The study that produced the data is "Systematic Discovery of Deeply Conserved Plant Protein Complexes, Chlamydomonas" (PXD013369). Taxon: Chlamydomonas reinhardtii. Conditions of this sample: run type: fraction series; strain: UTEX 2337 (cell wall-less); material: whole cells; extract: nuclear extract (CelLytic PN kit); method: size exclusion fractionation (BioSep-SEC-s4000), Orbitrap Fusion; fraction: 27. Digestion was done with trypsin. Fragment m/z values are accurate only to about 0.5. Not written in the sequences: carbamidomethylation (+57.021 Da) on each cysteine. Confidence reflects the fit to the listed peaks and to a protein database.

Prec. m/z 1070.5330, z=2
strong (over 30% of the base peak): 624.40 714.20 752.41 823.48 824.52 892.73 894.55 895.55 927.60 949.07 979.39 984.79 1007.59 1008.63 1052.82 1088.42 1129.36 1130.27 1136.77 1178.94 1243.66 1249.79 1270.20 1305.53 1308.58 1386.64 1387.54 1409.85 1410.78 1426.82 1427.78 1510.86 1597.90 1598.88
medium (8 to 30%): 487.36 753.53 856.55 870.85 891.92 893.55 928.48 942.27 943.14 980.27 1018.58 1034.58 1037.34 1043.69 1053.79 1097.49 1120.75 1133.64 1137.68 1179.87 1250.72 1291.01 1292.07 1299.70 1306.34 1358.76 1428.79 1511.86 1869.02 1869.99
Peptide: TAAWLSTCLELAAQHSQPR, probability 99%
Mods: only the fixed ones
Calculated monoisotopic mass: 2139.0531 Da
Precursor mass error: -0.8 ppm
Share of listed intensity explained: 42%
From protein: Queuine tRNA-ribosyltransferase accessory subunit 2 (CHLRE_10g451000v5, A0A2K3DB64)
Position in protein: 169-187
Organism: Chlamydomonas reinhardtii
Neutral mass: 2139.051 Da
Explained peaks: 487.36: y4, 624.40: y5, 752.41: y6, 753.53: y6 M+1, 823.48: y7, 824.52: y7 M+1, 894.55: y8, 895.55: y8 M+1, 949.07: y16^2+, 984.79: y17^2+, 1007.59: y9, 1008.63: y9 M+1, 1133.64: b10, 1136.77: y10, 1137.68: y10 M+1, 1249.79: y11, 1250.72: y11 M+1, 1299.70: b12-18, 1409.85: y12, 1510.86: y13, 1511.86: y13 M+1, 1597.90: y14, 1598.88: y14 M+1, 1869.02: b17, 1869.99: b17 M+1